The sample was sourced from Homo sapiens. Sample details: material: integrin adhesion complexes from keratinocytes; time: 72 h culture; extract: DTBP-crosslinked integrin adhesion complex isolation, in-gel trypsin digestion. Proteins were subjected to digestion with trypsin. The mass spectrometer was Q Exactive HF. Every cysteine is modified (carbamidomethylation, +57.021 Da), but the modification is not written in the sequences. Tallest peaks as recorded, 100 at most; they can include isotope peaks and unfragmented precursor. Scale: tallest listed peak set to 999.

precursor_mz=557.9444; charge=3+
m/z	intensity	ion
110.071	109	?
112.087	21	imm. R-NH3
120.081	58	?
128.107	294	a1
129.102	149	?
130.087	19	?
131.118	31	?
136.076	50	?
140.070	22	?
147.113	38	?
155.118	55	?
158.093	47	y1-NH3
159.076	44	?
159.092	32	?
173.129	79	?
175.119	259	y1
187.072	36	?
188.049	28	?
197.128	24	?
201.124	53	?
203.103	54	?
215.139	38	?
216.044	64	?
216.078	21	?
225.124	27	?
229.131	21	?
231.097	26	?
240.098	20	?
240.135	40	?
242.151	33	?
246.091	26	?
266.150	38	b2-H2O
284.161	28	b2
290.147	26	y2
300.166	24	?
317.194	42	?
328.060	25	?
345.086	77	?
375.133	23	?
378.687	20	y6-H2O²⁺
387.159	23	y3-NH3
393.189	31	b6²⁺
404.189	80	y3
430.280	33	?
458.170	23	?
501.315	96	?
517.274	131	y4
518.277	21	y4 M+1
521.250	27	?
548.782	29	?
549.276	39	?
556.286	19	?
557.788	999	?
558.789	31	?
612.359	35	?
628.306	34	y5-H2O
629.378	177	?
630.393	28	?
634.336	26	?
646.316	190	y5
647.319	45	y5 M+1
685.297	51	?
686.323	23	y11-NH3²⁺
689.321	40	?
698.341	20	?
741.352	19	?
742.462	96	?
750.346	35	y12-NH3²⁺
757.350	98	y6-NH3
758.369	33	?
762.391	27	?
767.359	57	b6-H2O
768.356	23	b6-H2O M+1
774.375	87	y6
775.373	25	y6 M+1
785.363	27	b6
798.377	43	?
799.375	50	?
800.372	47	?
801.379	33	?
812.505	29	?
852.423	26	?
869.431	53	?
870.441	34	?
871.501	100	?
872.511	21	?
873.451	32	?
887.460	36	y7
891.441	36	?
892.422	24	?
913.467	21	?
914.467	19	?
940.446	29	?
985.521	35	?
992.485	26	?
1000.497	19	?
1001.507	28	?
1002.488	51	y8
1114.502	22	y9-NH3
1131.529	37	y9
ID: (ac)-LQEKEDLQELNDR
Confidence: 0.85
Competing matches: other (0.15)
Elemental formula: C69H114N20O28
Error: +0.1 ppm
Share of listed intensity explained: 31%
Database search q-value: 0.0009
Organism: Homo sapiens
Neutral mass: 1670.811 Da
Order not fixed by the main ion series: L1-Q2, E3-K4